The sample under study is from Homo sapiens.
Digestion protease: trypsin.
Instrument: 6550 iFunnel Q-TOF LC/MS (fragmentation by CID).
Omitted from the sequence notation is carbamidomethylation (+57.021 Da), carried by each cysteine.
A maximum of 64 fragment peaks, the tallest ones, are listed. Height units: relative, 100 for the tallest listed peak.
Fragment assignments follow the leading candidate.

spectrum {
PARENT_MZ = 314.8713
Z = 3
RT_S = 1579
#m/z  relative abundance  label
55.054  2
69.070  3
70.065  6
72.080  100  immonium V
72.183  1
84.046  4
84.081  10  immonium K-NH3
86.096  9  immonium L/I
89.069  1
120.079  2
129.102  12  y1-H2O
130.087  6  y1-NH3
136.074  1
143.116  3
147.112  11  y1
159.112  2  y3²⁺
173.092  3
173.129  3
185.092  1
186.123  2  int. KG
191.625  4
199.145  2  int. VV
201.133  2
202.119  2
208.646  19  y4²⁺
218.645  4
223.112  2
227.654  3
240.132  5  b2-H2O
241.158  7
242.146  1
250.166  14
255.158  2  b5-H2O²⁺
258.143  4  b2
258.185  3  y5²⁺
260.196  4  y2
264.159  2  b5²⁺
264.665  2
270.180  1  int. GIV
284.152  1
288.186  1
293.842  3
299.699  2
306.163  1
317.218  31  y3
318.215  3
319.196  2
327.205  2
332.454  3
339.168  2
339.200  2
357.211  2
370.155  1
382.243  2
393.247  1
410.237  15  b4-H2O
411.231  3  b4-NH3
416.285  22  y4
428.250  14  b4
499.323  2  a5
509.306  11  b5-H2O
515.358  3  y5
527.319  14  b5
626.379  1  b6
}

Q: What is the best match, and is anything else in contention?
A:
- EKGIVVGIK | secure, 99%

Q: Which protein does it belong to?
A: Fructose-bisphosphate aldolase B (ALDOB, P05062), residues 100 to 108.

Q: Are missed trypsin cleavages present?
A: 1, after K2.

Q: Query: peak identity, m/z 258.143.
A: m/z 258.143, ion b2, the first 2 residues (EK), charge 1+.